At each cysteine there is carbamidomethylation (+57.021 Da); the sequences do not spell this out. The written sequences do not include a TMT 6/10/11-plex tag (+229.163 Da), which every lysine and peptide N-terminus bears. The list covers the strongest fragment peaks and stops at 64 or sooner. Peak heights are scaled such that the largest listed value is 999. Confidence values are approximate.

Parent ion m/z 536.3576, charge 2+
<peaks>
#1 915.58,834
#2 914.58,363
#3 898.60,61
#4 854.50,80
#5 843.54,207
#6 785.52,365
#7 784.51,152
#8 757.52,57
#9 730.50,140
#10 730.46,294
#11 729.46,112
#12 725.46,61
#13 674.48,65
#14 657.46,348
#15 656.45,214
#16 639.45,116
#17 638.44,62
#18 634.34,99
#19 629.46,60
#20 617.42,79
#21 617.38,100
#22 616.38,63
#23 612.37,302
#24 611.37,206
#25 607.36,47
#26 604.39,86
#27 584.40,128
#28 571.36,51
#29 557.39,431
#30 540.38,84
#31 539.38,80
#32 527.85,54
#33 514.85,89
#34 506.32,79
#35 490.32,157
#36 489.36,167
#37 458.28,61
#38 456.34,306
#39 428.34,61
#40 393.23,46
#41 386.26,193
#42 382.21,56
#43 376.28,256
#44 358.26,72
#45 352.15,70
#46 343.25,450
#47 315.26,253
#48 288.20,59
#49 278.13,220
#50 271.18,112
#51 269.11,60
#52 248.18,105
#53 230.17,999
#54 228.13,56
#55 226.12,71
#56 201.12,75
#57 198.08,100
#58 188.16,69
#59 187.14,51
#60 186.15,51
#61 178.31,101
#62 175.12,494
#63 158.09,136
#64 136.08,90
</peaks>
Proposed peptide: LLTVQLR (95%)
Modifications: only the fixed ones
Molecular formula: C46[13C]4H91N12[15N]O12
Monoisotopic mass: 1070.7015 Da
Precursor mass error: -0.8 ppm
Intensity explained: 38%
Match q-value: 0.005
Protein's organism: Mus musculus
Residues whose order the peaks leave open: none
Explained peaks:
m/z 158.09: y1-NH3
m/z 175.12: y1
m/z 230.17: whole tag
m/z 271.18: y2-NH3
m/z 288.20: y2
m/z 315.26: a1
m/z 343.25: b1
m/z 428.34: a2
m/z 456.34: b2
m/z 539.38: b3-H2O
m/z 557.39: b3
m/z 616.38: y5
m/z 638.44: b4-H2O
m/z 656.45: b4
m/z 729.46: y6
m/z 784.51: b5

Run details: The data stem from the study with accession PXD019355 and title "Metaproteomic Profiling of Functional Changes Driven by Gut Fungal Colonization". The sample derives from Mus musculus. Recorded for this sample: material: jejunal tissue. The enzyme used for digestion was trypsin. Spectra were acquired by HCD fragmentation; the instrument was Orbitrap Fusion Lumos.